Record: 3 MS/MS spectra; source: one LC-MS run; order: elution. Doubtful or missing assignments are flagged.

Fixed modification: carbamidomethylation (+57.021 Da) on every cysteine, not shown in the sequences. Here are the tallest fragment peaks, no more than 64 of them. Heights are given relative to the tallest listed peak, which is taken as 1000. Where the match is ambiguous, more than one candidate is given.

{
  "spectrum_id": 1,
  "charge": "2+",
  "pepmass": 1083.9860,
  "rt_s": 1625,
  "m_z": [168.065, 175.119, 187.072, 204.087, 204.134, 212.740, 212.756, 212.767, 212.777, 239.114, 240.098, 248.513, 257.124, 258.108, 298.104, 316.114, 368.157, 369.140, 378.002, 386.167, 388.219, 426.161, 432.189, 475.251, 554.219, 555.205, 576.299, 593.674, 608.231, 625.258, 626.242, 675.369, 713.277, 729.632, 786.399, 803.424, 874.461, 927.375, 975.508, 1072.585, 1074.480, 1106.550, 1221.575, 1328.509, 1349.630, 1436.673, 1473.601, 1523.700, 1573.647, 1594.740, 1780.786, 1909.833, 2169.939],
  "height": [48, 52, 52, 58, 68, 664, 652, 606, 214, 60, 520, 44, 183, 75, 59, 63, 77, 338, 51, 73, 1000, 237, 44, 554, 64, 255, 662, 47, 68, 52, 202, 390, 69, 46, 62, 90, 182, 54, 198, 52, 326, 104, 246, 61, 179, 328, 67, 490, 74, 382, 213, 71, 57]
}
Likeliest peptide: QQEGEASSQDMTAQVTSPSGK selected as M+1 (prob. 90%)
Monoisotopic mass: 2164.9543 Da
Taxon: Homo sapiens
Residues whose order the peaks leave open: G4-E5, P18-S19, G20-K21
Annotation:
- 187.072: int(EG)
- 204.134: y2+
- 239.114: b2-H2O+
- 240.098: b2-NH3+
- 257.124: b2+
- 258.108: int(QE)
- 298.104: int(EGE-H2O)
- 316.114: int(EGE)
- 368.157: b3-H2O+
- 369.140: b3-NH3+
- 386.167: b3+
- 388.219: y4+
- 426.161: b4-NH3+
- 432.189: int(MTAQ)
- 475.251: y5+
- 554.219: b5-H2O+
- 555.205: b5-NH3+
- 576.299: y6+
- 625.258: b6-H2O+
- 626.242: b6-NH3+
- 675.369: y7+
- 713.277: b7-NH3+
- 786.399: y8-NH3+
- 803.424: y8+
- 874.461: y9+
- 927.375: b9-H2O+
- 975.508: y10+
- 1074.480: p-H2O++
- 1106.550: y11+
- 1221.575: y12+
- 1349.630: y13+
- 1436.673: y14+
- 1473.601: b14-H2O+
- 1523.700: y15+
- 1573.647: b15-NH3+
- 1594.740: y16+
- 1780.786: y18+
- 1909.833: y19+

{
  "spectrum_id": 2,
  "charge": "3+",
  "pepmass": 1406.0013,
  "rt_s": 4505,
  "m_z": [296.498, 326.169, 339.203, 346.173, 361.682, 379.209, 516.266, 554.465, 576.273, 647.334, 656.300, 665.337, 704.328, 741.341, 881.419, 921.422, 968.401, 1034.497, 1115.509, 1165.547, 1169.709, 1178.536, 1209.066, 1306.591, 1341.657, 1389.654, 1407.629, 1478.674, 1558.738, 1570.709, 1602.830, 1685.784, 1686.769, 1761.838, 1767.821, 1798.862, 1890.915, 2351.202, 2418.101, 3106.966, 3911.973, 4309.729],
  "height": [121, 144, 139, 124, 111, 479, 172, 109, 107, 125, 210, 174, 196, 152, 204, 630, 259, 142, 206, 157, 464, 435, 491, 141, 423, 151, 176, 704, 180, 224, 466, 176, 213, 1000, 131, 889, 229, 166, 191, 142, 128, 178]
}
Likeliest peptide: TPFVTHPGYDTGNGIQLPGTSGQQPSVGQQMIFEEHGFR selected as M+1 (prob. 60%) / TPFVTHPGYDTGN(+0.98)GIQLPGTSGQQPSVGQQMIFEEHGFR (prob. 25%)
The extra dalton could be deamidation or an isotope peak.
Taxon: Homo sapiens
Annotation (first sequence):
- 339.203: int(QLP)
- 346.173: b3+
- 379.209: y3+
- 516.266: y4+
- 665.337: b6-H2O+
- 881.419: y15++
- 921.422: y7+
- 1034.497: y8+
- 1115.509: b10+
- 1165.547: y9+
- 1209.066: y22++
- 1478.674: y12+
- 1685.784: b16+
- 1761.838: y15+
- 1798.862: b17+

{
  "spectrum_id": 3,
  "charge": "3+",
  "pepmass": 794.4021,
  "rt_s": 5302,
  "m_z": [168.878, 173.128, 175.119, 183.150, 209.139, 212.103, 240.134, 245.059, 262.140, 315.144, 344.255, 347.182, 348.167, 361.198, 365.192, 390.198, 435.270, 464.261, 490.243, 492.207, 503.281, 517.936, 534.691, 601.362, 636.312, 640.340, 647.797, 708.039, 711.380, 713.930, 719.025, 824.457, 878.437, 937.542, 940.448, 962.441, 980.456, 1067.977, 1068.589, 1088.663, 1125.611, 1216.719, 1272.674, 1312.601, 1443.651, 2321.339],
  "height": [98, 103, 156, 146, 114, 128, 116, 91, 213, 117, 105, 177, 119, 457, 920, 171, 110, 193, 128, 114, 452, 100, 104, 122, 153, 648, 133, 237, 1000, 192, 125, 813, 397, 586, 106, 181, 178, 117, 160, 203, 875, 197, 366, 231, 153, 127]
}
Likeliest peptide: LNHVGDWGTQFGMLIAHLQDK selected as M+1 (prob. 90%)
Monoisotopic mass: 2379.1794 Da
Taxon: Homo sapiens
Residues whose order the peaks leave open: L1-H3, G5-D6, W7-T9, D20-K21
Annotation:
- 262.140: y2+
- 347.182: b3-H2O+
- 348.167: b3-NH3+
- 365.192: b3+
- 390.198: y3+
- 435.270: int(LIAH)
- 464.261: b4+
- 503.281: y4+
- 636.312: b6+
- 640.340: y5+
- 647.797: b12-H2O++
- 711.380: y6+
- 824.457: y7+
- 937.542: y8+
- 962.441: b9-H2O+
- 980.456: b9+
- 1068.589: y9+
- 1125.611: y10+
- 1272.674: y11+
- 1312.601: b12+
- 1443.651: b13+

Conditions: Source organism: Homo sapiens. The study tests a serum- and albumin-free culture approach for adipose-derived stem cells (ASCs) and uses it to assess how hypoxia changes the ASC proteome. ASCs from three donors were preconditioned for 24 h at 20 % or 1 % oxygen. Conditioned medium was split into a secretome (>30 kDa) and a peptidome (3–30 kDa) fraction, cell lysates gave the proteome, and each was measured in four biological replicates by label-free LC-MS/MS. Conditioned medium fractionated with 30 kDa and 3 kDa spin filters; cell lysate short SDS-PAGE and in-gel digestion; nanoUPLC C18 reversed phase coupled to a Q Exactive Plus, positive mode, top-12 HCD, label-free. Sample details: strain: primary adipose-derived stem cells; medium: StemPro E8 serum- and albumin-free medium; time: 24 h preconditioning; method: nanoUPLC C18 reversed phase, Q Exactive Plus, positive mode, label-free. enzyme=trypsin. The fragmentation method was HCD.